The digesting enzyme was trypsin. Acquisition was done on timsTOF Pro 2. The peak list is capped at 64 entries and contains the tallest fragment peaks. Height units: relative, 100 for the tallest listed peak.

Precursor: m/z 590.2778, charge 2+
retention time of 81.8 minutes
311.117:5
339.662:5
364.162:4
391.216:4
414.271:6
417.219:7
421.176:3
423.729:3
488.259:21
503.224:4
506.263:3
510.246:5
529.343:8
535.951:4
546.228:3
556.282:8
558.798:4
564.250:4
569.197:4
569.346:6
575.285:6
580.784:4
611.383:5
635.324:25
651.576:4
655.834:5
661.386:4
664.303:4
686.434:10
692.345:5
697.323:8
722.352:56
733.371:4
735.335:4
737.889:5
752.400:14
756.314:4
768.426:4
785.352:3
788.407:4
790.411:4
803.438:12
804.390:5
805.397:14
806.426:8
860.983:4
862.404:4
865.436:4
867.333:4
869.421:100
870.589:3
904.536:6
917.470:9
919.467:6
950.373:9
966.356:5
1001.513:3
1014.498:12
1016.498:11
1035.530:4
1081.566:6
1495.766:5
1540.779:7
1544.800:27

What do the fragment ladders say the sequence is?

The 2+ precursor at m/z 590.2778 corresponds to a neutral mass of 1178.541 Da.

y-ion series, C-terminus onward, starting at 19.018 (water plus a proton):
y(n) 417.219: +398.201 = an unresolved gap
y(n) 488.259: +71.040 = A
y(n) 635.324: +147.065 = F
y(n) 722.352: +87.028 = S
y(n) 869.421: +147.069 = F
y(n) 1016.498: +147.077 = F
Taking the last y ion from MH+ leaves 163.05 = Y

So far the sequence reads YFFSFA(398.201 Da), with masses in place of the unread parts.

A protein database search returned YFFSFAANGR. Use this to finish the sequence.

398.201 = ANGR (calculated 398.203)
Peptide mass: 1178.551 Da (calculated).

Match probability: 99%
Ions assigned:
ion	m/z
y4	417.219
y5	488.259
y6	635.324
y7	722.352
y8	869.421
y9	1016.498